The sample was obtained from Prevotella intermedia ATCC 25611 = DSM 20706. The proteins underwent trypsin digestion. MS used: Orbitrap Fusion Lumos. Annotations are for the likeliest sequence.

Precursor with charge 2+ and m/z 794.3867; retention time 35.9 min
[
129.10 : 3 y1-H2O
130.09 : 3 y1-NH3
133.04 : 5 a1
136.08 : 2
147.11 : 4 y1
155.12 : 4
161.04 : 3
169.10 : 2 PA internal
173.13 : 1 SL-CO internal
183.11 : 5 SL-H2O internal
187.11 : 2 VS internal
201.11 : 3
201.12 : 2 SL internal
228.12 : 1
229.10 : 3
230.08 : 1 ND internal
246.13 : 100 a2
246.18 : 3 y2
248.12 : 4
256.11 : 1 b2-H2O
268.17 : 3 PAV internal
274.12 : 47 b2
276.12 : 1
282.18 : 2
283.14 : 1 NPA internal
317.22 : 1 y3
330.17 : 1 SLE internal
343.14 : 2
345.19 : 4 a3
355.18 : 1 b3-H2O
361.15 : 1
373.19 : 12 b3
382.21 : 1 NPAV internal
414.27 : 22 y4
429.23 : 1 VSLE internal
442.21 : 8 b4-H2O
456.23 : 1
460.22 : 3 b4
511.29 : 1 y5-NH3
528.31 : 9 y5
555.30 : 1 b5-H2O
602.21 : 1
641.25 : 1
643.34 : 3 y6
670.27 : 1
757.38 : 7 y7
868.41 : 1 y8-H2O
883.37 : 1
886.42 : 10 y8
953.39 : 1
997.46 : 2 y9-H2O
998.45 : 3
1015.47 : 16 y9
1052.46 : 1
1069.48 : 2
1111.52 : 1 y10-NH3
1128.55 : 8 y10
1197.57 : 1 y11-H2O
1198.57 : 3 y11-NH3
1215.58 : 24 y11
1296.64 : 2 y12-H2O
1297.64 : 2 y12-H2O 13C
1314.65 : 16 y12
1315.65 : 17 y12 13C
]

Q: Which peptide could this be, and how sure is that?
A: C[Carbamidomethyl]IVSLEENDNPAVK [99%]

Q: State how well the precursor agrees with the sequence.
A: The calculated m/z is 794.3878, so the error is -1.4 ppm.

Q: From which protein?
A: RagB/SusD family nutrient uptake outer membrane protein (CUB97_06185, A0A2M8M9H4), residues 510 to 523; the same sequence is also encoded elsewhere (other genes: 3).